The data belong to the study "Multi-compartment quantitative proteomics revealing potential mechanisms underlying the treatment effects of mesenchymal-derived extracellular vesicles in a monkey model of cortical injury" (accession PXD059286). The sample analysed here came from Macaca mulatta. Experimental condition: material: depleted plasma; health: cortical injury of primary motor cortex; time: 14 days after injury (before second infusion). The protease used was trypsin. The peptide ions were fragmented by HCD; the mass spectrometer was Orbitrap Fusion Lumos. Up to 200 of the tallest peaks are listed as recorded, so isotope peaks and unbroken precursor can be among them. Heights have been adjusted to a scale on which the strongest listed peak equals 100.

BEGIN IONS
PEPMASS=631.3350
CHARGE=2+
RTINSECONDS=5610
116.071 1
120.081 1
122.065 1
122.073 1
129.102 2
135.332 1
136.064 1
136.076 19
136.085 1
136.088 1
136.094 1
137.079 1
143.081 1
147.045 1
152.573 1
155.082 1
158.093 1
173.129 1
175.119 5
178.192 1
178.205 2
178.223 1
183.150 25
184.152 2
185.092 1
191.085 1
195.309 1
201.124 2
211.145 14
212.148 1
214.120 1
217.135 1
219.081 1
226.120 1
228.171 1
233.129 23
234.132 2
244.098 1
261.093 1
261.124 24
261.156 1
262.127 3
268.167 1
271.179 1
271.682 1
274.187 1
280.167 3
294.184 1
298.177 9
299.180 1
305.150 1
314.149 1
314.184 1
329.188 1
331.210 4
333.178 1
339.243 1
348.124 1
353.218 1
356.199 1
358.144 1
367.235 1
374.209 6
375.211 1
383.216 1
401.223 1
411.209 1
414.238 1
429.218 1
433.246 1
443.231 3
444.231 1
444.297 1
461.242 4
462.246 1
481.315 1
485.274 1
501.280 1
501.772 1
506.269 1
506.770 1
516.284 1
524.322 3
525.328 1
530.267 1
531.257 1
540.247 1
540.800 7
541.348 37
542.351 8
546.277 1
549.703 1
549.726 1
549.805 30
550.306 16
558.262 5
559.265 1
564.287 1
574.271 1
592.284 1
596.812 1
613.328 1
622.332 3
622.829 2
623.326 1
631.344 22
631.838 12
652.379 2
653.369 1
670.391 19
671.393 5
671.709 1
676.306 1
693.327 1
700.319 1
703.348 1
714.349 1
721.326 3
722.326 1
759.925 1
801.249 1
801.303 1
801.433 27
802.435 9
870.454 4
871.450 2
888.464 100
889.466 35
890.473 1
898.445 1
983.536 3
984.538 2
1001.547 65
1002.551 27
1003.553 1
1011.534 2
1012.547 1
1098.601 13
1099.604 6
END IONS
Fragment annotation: 175.119 [y1+]; 274.187 [y2+]; 331.210 [y3+]; 444.297 [y4+]; 541.348 [y5+]; 271.179 [y5++]; 670.391 [y6+]; 801.433 [y7+]; 401.223 [y7++]; 888.464 [y8+]; 1001.547 [y9+]; 501.280 [y9++]; 1098.601 [y10+]; 549.805 [y10++]; 261.124 [b2+]; 374.209 [b3+]; 461.242 [b4+]; 592.284 [b5+]; 721.326 [b6+]; 158.093 [y1-NH3+]; 314.184 [y3-NH3+]; 524.322 [y5-NH3+]; 652.379 [y6-H2O+]; 653.369 [y6-NH3+]; 870.454 [y8-H2O+]; 983.536 [y9-H2O+]; 540.800 [y10-H2O++]; 356.199 [b3-H2O+]; 443.231 [b4-H2O+]; 574.271 [b5-H2O+]; 233.129 [a2+]; 433.246 [a4+]; 564.287 [a5+]; 693.327 [a6+]; 622.332 [precursor-H2O++]; 173.129 [internal LS-CO]; 183.150 [internal PL-CO]; 191.085 [internal SM-CO]; 201.124 [internal LS]; 211.145 [internal PL]; 219.081 [internal SM]; 261.093 [internal ME]; 268.167 [internal PIG]; 280.167 [internal PLS-H2O]; 298.177 [internal PLS]; 348.124 [internal SME]; 358.144 [internal MEP]; 367.235 [internal PIGV]; 429.218 [internal PLSM]; 558.262 [internal PLSME]; 136.076 [Imm-Y]; 184.152 [internal PL-CO isotope]; 212.148 [internal PL isotope]; 234.132 [a2+ isotope]; 262.127 [b2+ isotope]; 271.682 [y5++ isotope]; 299.180 [internal PLS isotope]; 375.211 [b3+ isotope]; 444.231 [b4-H2O+ isotope]; 462.246 [b4+ isotope]; 525.328 [y5-NH3+ isotope]; 542.351 [y5+ isotope]; 550.306 [y10++ isotope]; 559.265 [internal PLSME isotope]; 622.829 [precursor-H2O++ isotope]; 623.326 [precursor-H2O++ 2nd isotope]; 671.393 [y6+ isotope]; 722.326 [b6+ isotope]; 802.435 [y7+ isotope]; 871.450 [y8-H2O+ isotope]; 889.466 [y8+ isotope]; 890.473 [y8+ 2nd isotope]; 984.538 [y9-H2O+ isotope]; 1002.551 [y9+ isotope]; 1003.553 [y9+ 2nd isotope]; 1099.604 [y10+ isotope]
Proposed peptide: YPLSMEPIGVR 99%
Modifications: none; Monoisotopic mass: 1260.6536 Da; Mass error: +1.4 ppm; Matched intensity: 89%; Termini: one end was not made by the enzyme; Residues the ladder does not order: none